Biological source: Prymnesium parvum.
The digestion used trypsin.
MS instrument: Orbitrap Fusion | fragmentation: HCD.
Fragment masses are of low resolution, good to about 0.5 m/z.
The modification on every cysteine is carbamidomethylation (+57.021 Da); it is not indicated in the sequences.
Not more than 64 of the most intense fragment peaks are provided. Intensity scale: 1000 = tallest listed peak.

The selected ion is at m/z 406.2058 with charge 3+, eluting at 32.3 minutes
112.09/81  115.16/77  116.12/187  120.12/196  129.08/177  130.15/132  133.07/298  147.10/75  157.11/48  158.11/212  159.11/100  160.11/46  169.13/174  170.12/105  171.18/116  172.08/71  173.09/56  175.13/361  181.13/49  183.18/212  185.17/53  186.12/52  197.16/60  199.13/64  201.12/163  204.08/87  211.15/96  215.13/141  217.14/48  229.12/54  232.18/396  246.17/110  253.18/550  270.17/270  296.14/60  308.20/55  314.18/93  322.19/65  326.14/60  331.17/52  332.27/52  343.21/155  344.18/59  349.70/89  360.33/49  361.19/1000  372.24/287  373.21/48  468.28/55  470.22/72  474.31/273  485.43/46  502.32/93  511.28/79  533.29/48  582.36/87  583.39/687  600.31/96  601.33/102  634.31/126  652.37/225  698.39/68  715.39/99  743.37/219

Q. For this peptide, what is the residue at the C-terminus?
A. Arginine, symbol R.

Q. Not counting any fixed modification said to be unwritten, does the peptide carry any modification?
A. None to report.

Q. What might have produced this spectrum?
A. IRPTDCIEGR, 99%

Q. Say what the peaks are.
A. y1 = 175.13, y2 = 232.18, y3 = 361.19, y3++ = 181.13, y4 = 474.31, y5 = 634.31, b2 = 270.17, b4 = 468.28, b5 = 583.39, b6 = 743.37, b6++ = 372.24, y1-H2O = 157.11, y1-NH3 = 158.11, y2-NH3 = 215.13, y3-H2O = 343.21, b2-NH3 = 253.18